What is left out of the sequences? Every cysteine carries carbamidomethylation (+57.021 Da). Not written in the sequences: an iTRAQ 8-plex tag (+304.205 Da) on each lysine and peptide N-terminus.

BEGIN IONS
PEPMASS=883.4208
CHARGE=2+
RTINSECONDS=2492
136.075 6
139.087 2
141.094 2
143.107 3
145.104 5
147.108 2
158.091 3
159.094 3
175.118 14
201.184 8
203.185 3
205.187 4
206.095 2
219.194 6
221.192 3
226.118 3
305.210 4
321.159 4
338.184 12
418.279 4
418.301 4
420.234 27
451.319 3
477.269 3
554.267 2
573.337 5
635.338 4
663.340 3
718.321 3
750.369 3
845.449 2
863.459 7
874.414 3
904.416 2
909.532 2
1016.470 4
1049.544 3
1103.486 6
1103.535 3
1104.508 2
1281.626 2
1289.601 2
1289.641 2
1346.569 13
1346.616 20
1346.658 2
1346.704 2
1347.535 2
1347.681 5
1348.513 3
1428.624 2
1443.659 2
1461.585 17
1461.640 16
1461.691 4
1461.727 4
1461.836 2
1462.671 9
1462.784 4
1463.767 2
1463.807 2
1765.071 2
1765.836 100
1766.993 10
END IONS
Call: DGWSLWYSEYR (prob. 0.99)
Theoretical neutral mass: 1764.8414 Da | Bond coverage: 9 of 10 | Precursor neutral mass: 1764.827 Da | Order taken from the database: S8-E9
Ions assigned: 136.075 Imm-Y | 158.091 y1-NH3 | 159.094 Imm-W | 175.118 y1 | 321.159 y2-NH3 | 338.184 y2 | 420.234 b1 | 477.269 b2 | 554.267 y4 | 635.338 a3 | 663.340 b3 | 750.369 b4 | 845.449 b5-H2O | 863.459 b5 | 874.414 p-H2O^2 | 1016.470 y7 | 1049.544 b6 | 1103.535 y8 | 1281.626 b8-H2O | 1289.601 y9 | 1346.616 y10

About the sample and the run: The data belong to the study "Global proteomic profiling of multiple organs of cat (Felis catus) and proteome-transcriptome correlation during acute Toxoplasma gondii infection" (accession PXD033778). The sample was taken from Felis catus. Recorded for this sample: time: 7 days post-infection. Digestion of the proteins employed trypsin. The peptides were measured on TripleTOF 5600.